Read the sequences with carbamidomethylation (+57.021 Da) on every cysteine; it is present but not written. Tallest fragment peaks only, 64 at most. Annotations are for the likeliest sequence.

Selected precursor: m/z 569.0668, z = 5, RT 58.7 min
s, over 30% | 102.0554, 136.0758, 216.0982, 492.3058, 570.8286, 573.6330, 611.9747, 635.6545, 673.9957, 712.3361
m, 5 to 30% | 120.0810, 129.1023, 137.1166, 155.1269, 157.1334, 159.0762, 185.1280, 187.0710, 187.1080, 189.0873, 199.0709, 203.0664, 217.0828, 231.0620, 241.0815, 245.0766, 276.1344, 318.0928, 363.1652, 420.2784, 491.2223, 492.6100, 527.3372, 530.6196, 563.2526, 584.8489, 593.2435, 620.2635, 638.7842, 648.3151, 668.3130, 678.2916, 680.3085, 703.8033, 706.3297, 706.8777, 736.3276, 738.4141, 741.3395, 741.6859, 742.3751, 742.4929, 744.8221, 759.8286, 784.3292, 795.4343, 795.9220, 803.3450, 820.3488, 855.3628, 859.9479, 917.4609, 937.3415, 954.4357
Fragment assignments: [(742.4929, "y6"), (420.2784, "y7²⁺"), (492.3058, "y9²⁺"), (795.4343, "y14²⁺"), (530.6196, "y14³⁺"), (859.9479, "y15²⁺"), (573.6330, "y15³⁺"), (917.4609, "y16²⁺"), (611.9747, "y16³⁺"), (635.6545, "y17³⁺"), (673.9957, "y18³⁺"), (712.3361, "y19³⁺"), (741.3395, "y20³⁺"), (216.0982, "b2"), (363.1652, "b3"), (491.2223, "b4"), (620.2635, "b5"), (937.3415, "b8"), (199.0709, "b2-NH3"), (159.0762, "int DA-CO"), (187.0710, "int DA"), (189.0873, "int ES-CO"), (203.0664, "int SD"), (217.0828, "int ES"), (231.0620, "int DD"), (245.0766, "int DE"), (276.1344, "int QF"), (318.0928, "int SDD"), (102.0554, "immonium E"), (120.0810, "immonium F"), (136.0758, "immonium Y")]
Assignment: SQFQESDDADEDYGRDSGPPTKKIR, very high, 99%
Mods: none
Molecular formula: C118H181N35O47
Monoisotopic mass: 2840.2849 Da
Error: +4.5 ppm
Residues the ladder does not order: S1-Q2, D12-D16, S17-G18, P20-R25

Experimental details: organism=Homo sapiens. Conditions of this sample: material: prostate tissue, FFPE radical prostatectomy; extract: whole cell protein extract, FASP digest; method: super-SILAC spike-in, SAX fractionation, Q Exactive. The fragments were produced by HCD.